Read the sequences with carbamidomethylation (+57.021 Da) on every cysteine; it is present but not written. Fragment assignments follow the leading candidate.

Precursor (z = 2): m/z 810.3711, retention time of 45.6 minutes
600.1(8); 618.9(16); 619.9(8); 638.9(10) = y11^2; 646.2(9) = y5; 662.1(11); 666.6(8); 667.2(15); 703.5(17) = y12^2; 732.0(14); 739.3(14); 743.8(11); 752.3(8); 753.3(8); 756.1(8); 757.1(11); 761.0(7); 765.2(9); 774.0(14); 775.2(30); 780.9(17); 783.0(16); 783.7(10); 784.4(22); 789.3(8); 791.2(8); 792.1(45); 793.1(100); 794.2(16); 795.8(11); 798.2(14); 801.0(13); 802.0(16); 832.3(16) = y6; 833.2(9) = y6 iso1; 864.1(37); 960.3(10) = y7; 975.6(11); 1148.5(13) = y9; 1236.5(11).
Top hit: DVEGASTQWDDIQR
Reliability: 0.90
Mass error: +3.3 ppm; Share of listed intensity explained: 13%; Bonds covered: 6 of 13; Order not fixed by the main ion series: D1-V2, G4-A5, S6-T7, D10-R14

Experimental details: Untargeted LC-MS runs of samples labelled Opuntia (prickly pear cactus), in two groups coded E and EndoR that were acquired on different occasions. Protease for the digest: trypsin. Fragmentation: CID. The fragment scans are low resolution (about ±0.5 m/z).